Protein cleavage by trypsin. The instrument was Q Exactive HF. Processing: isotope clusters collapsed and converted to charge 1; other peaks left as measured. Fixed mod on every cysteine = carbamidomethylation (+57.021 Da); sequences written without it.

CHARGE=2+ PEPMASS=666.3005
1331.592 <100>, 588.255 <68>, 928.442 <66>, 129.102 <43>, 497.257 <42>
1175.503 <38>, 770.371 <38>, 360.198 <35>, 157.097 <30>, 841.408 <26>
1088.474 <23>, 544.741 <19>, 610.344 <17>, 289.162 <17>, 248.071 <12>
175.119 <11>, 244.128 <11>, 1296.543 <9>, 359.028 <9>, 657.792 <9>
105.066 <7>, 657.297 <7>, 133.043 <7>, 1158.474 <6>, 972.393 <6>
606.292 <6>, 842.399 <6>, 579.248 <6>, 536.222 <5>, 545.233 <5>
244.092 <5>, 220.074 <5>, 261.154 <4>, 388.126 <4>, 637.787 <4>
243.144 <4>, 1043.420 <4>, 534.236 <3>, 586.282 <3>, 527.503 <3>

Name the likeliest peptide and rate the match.
GVSCSACLHANR
Certainty: very strong

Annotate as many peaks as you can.
175.119 → y(1) +R
289.162 → y(2) +N
360.198 → y(3) +A
497.257 → y(4) +H
610.344 → y(5) +L
770.371 → y(6) +C
841.408 → y(7) +A
928.442 → y(8) +S
1088.474 → y(9) +C
544.741 → y(9)++
1175.503 → y(10) +S
588.255 → y(10)++
637.787 → y(11)++ +V
157.097 → b(2) +GV
244.128 → b(3) +S
972.393 → b(9)
579.248 → b(11)++ +AN
536.222 → y(9)-NH3++
1158.474 → y(10)-NH3
129.102 → a(2)
657.297 → precursor-H2O++
657.792 → precursor-NH3++
1331.592 → precursor
220.074 → int SC-CO
248.071 → int SC
133.043 → immonium C(cam)